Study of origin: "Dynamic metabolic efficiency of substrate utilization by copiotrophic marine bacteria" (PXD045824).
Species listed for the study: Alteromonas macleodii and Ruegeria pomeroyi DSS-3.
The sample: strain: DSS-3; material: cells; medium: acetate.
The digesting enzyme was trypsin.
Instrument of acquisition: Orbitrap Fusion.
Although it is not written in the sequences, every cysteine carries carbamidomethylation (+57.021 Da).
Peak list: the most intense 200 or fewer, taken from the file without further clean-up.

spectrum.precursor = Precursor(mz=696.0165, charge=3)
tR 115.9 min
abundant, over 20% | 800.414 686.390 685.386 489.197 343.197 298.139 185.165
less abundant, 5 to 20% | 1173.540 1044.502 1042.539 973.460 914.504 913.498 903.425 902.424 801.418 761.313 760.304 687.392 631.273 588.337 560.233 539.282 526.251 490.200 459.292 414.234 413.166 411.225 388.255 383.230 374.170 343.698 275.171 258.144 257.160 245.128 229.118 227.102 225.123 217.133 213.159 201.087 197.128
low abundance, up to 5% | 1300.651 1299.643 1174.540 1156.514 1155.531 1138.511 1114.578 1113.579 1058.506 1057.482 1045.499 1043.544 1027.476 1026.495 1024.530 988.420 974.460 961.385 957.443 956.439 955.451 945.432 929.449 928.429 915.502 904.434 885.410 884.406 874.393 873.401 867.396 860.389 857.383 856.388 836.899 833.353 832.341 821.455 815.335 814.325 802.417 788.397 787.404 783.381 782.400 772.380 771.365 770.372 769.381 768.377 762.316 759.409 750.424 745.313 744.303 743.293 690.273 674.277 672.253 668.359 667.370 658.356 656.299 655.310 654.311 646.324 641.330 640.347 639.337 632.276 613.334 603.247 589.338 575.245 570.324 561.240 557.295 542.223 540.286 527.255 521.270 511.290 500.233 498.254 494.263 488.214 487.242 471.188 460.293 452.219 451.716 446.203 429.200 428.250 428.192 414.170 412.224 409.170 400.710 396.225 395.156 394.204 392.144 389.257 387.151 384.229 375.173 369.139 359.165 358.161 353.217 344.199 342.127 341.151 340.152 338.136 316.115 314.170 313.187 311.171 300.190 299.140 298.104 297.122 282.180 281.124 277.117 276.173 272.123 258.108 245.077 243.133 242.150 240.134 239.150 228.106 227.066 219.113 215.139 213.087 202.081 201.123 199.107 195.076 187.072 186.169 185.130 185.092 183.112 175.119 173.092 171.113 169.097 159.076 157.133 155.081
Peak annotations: internal-AL-CO = 157.133 | internal-DA-CO = 159.076 | internal-AE-CO = 173.092 | internal-DP-CO = 185.092 | internal-AL = 185.130 | a2 = 185.165 | a2 isotope = 186.169 | internal-DA = 187.072 | internal-PE-CO = 199.107 | internal-AE = 201.087 | internal-LD-CO = 201.123 | internal-SN = 202.081 | internal-DP = 213.087 | b2 = 213.159 | internal-EL-CO = 215.139 | internal-PF-CO = 217.133 | internal-EL-H2O = 225.123 | internal-ED-H2O = 227.066 | internal-PE = 227.102 | internal-PE isotope = 228.106 | internal-LD = 229.118 | internal-LQ = 242.150 | internal-EL = 243.133 | internal-ED = 245.077 | internal-PF = 245.128 | y2-H2O = 257.160 | internal-DAA = 258.108 | y2-NH3 = 258.144 | internal-AAE = 272.123 | y2 = 275.171 | y2 isotope = 276.173 | internal-FE = 277.117 | b3-H2O = 282.180 | internal-EDA-H2O = 298.104 | internal-PEA = 298.139 | internal-PEA isotope = 299.140 | b3 = 300.190 | internal-ALQ = 313.187 | internal-AEL = 314.170 | internal-EDA = 316.115 | internal-ELD-H2O = 340.152 | internal-DPE = 342.127 | y6 2+ = 343.197 | y6 2+ isotope = 343.698 | y6 2+ 2nd isotope = 344.199 | internal-ELD = 358.161 | internal-PFE = 374.170 | internal-PFE isotope = 375.173 | internal-EDAA = 387.151 | y3 = 388.255 | y3 isotope = 389.257 | internal-FED = 392.144 | b4-H2O = 396.225 | y7 2+ = 400.710 | internal-PEAL = 411.225 | internal-DPEA = 413.166 | internal-DPEA isotope = 414.170 | b4 = 414.234 | internal-AELD = 429.200 | internal-SNPF = 446.203 | y4 = 459.292 | y4 isotope = 460.293 | internal-NPFE = 488.214 | internal-PFED = 489.197 | internal-PFED isotope = 490.200 | b5-NH3 = 494.263 | b5 = 511.290 | internal-PEALQ = 539.282 | internal-PEALQ isotope = 540.286 | y10 2+ = 557.295 | internal-PFEDA = 560.233 | internal-PFEDA isotope = 561.240 | y5-H2O = 570.324 | y5 = 588.337 | y5 isotope = 589.338 | internal-PFEDAA = 631.273 | internal-PFEDAA isotope = 632.276 | b6-NH3 = 641.330 | b6 = 658.356 | y6-NH3 = 668.359 | y6 = 685.386 | y6 isotope = 686.390 | y6 2nd isotope = 687.392 | b7-NH3 = 770.372 | y7-H2O = 782.400 | y7-NH3 = 783.381 | b7 = 787.404 | y7 = 800.414 | y7 isotope = 801.418 | y7 2nd isotope = 802.417 | y15 2+ = 836.899 | b8-H2O = 884.406 | b8-H2O isotope = 885.410 | b8 = 902.424 | b8 isotope = 903.425 | b8 2nd isotope = 904.434 | y8 = 913.498 | y8 isotope = 914.504 | y8 2nd isotope = 915.502 | b9-H2O = 955.451 | b9-NH3 = 956.439 | b9-NH3 isotope = 957.443 | b9 = 973.460 | b9 isotope = 974.460 | y9-H2O = 1024.530 | b10-H2O = 1026.495 | b10-NH3 = 1027.476 | y9 = 1042.539 | y9 isotope = 1043.544 | b10 = 1044.502 | b10 isotope = 1045.499 | y10 = 1113.579 | y10 isotope = 1114.578 | b11-H2O = 1155.531 | b11-NH3 = 1156.514 | b11 = 1173.540 | b11 isotope = 1174.540 | y12 = 1299.643 | y12 isotope = 1300.651
Proposed peptide: LVSNPFEDAAELDPEALQK
Estimated confidence: 99%
PTMs: none; Theoretical neutral mass: 2085.0266 Da; Matched intensity: 81%; Backbone bonds with an ion: 16 of 18; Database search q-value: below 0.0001; Source protein: Vitamin B12-dependent ribonucleotide reductase (SPO3194, Q5LNK9); Species: Ruegeria pomeroyi; Residues the ladder does not order: L1-V2, Q18-K19